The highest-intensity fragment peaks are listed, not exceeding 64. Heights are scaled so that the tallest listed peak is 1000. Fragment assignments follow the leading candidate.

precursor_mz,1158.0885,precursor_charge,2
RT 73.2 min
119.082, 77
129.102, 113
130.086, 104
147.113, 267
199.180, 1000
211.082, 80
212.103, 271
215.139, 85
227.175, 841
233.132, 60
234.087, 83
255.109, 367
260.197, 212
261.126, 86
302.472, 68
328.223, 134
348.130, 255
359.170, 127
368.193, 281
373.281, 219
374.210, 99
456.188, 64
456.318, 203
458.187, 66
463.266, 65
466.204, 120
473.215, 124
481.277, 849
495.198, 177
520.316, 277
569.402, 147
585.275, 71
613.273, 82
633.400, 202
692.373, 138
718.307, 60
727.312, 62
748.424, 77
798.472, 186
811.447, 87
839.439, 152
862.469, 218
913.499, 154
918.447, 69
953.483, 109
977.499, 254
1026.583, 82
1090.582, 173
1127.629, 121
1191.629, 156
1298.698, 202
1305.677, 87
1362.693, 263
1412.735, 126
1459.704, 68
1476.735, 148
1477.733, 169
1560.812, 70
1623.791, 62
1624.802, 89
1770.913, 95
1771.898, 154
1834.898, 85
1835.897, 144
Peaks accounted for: y1 +K at 147.113; y2 +I at 260.197; y3 +L at 373.281; y4 +M[Oxidation] at 520.316; y5 +I at 633.400; y6 +D at 748.424; y7 +N at 862.469; y8 +D at 977.499; y9 +L at 1090.582; y10 +T at 1191.629; y11 +N at 1305.677; y12 +G at 1362.693; y13 +N at 1476.735; y14 +F at 1623.791; y16 +PN at 1834.898; b2 +II at 227.175; b3 +T at 328.223; b4 +H[Oxidation] at 481.277; b6 +PN at 692.373; b7 +F at 839.439; b8 +N at 953.483; y1-18 at 129.102; y1-17 at 130.086; y4-64 at 456.318; y5-64 at 569.402; y7-64 at 798.472; y8-64 at 913.499; y9-64 at 1026.583; y10-64 at 1127.629; y12-64 at 1298.698; y13-64 at 1412.735; y13-17 at 1459.704; y16-64 at 1770.913; b4-18 at 463.266; a2 at 199.180; a7 at 811.447; int(PN) at 212.103; int(IT) at 215.139; int(IM[Oxidation]-28) at 233.132; int(TH[Oxidation]) at 255.109; int(IM[Oxidation]) at 261.126; int(PNF) at 359.170; int(ITH[Oxidation]) at 368.193; int(IM[Oxidation]L) at 374.210; int(LDND) at 458.187; int(TH[Oxidation]PN) at 466.204; int(PNFN) at 473.215; y13+i at 1477.733; y14+i at 1624.802; y16+i at 1835.897
Top candidate: IITH[Oxidation]PNFNGNTLDNDIM[Oxidation]LIK (confidence 0.90)
Modifications: oxidation on H4 and oxidation on M17
Chemical formula: C101H163N27O33S
Theoretical neutral mass: 2314.1627 Da
Matched intensity: 88%
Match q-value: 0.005
Protein's organism: Sus scrofa
Precursor neutral mass: 2314.162 Da

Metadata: Organisms in this study: Caenorhabditis elegans and Homo sapiens. Conditions of this sample: material: whole worms; genotype: HA::PAQR-2 (endogenous tag); extract: anti-HA immunoprecipitate; method: Q Exactive HF, HCD. Protease used: trypsin. The experiment used HCD for fragmentation.